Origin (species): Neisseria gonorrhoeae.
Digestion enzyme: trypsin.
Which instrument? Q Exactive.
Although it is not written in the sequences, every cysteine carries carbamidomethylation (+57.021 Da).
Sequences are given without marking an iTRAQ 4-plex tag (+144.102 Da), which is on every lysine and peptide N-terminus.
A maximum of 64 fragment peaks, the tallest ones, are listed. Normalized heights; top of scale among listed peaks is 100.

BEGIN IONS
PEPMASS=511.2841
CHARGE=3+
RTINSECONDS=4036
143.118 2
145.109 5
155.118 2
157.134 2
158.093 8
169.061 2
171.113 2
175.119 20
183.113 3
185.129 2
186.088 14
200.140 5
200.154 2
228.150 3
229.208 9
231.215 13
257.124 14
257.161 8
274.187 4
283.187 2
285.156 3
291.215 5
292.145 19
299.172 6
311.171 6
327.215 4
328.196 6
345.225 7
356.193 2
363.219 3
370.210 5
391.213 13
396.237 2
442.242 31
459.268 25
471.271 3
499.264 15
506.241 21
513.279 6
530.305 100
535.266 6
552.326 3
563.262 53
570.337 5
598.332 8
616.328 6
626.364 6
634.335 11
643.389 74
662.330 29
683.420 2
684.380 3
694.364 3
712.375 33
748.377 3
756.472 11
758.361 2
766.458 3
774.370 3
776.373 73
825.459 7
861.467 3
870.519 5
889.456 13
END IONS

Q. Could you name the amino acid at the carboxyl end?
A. That is arginine (R).

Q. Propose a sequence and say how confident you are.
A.
#1 M[Oxidation]VN[Deamidated]GVNILANAVR 99%

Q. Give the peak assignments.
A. {"530.305": "y5", "643.389": "y6", "776.373": "b6", "563.262": "b4", "712.375": "b6-CH4SO", "442.242": "y4-NH3", "662.330": "b5", "459.268": "y4", "506.241": "b3", "175.119": "y1", "292.145": "b1", "499.264": "b4-CH4SO", "257.124": "int. ANA", "186.088": "int. AN", "391.213": "b2", "889.456": "b7", "634.335": "a5", "756.472": "y7", "257.161": "y2-NH3", "158.093": "y1-NH3", "598.332": "b5-CH4SO", "345.225": "y3", "825.459": "b7-CH4SO", "328.196": "y3-NH3", "535.266": "a4", "513.279": "y5-NH3", "299.172": "int. LAN", "626.364": "y6-NH3", "145.109": "intact tag", "870.519": "y8", "370.210": "int. LANA", "327.215": "y3-H2O", "274.187": "y2", "363.219": "a2", "748.377": "a6", "285.156": "int. NAV", "861.467": "a7", "171.113": "int. AV", "143.118": "int. AV-CO", "356.193": "int. ANAV", "157.134": "int. LA-CO", "185.129": "int. LA", "758.361": "b6-H2O"}

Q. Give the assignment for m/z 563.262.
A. The annotation at m/z 563.262 is b4, which stands for the first 4 residues (MVNG), charge 1+.